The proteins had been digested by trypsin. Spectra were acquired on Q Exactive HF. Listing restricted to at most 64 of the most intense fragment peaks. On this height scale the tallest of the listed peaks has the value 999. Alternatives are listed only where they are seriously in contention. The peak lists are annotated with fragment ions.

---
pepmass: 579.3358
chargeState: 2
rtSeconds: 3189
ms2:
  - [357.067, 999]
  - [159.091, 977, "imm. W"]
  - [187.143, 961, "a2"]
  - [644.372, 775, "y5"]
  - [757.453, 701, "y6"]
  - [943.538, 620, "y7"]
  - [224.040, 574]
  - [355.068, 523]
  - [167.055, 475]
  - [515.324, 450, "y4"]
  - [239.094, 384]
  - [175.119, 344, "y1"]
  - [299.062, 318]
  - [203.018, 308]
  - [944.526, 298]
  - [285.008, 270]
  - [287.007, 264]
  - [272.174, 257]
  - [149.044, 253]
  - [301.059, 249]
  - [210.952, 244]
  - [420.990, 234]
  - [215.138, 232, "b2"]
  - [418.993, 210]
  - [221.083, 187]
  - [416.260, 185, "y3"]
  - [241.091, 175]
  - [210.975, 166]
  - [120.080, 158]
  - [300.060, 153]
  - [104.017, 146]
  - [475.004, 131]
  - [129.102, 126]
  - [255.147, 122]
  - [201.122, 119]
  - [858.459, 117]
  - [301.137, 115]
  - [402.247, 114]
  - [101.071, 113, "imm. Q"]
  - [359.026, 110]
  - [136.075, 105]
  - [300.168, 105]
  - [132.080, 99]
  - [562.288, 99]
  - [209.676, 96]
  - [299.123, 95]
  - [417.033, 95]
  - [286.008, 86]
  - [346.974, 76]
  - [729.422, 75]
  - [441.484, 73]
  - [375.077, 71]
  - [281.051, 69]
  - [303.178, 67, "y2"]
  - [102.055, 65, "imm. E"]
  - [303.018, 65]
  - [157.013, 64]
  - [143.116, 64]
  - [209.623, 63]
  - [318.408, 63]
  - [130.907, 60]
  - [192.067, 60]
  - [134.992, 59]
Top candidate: TLWLEVLQR (prob. 0.99)
PTMs: none
Formula: C54H88N14O14
Theoretical neutral mass: 1156.6604 Da
Precursor error: -2.9 ppm
Order not shown by the fragments: T1-L2